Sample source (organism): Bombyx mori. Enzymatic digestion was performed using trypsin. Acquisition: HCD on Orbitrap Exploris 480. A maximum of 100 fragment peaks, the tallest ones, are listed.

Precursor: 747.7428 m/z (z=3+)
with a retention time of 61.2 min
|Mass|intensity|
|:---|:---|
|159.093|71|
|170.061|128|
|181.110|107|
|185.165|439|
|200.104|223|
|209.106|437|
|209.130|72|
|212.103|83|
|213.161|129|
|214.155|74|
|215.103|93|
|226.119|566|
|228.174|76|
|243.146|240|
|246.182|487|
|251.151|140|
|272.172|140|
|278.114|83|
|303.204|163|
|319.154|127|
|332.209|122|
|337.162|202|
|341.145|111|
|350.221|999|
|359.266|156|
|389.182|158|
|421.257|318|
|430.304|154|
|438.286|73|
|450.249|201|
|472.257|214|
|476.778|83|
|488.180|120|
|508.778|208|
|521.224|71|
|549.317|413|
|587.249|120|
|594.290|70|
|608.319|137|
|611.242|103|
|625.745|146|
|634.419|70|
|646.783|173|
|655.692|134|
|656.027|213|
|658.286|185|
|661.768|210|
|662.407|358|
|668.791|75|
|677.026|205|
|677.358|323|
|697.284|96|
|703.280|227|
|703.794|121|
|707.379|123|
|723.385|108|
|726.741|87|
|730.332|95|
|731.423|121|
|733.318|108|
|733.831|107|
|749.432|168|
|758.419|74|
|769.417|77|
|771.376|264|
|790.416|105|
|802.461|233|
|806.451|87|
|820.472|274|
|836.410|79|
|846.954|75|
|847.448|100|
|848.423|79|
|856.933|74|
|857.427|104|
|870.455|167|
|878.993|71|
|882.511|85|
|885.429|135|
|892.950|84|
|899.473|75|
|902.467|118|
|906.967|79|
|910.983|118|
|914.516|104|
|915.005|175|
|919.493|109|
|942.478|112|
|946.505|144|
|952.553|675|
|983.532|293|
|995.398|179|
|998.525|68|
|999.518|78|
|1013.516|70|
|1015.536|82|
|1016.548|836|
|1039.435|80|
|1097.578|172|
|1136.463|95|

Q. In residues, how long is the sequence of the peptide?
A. Residue count: 20.

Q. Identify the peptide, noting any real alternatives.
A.
* VLHAQISAYNKPNEM(+15.99)VALVK [firm, 99%]

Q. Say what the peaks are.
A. 185.165 [a2] | 213.161 [b2] | 228.174 [y2-H2O] | 246.182 [y2] | 332.209 [b3-H2O] | 337.162 [internal-HAQ] | 341.145 [internal-PNE] | 350.221 [b3] | 359.266 [y3] | 421.257 [b4] | 430.304 [y4] | 450.249 [internal-LHAQ] | 476.778 [y9-CH4SO^2+] | 488.180 [internal-PNEM(+15.99)] | 508.778 [y9^2+] | 549.317 [b5] | 587.249 [internal-PNEM(+15.99)V] | 658.286 [internal-PNEM(+15.99)VA] | 662.407 [b6] | 677.026 [y18^3+] | 677.358 [y18^3+ iso1] | 731.423 [b7-H2O] | 749.432 [b7] | 758.419 [y14-CH4SO^2+] | 790.416 [y14^2+] | 802.461 [b8-H2O] | 820.472 [b8] | 846.954 [y15^2+] | 847.448 [y15^2+ iso1] | 848.423 [b15-NH3^2+] | 856.933 [b15^2+] | 902.467 [y8-NH3] | 910.983 [y16^2+] | 919.493 [y8] | 946.505 [y17^2+] | 952.553 [y9-CH4SO] | 983.532 [b9] | 998.525 [b18^2+] | 999.518 [y9-NH3] | 1016.548 [y9] | 1097.578 [b10]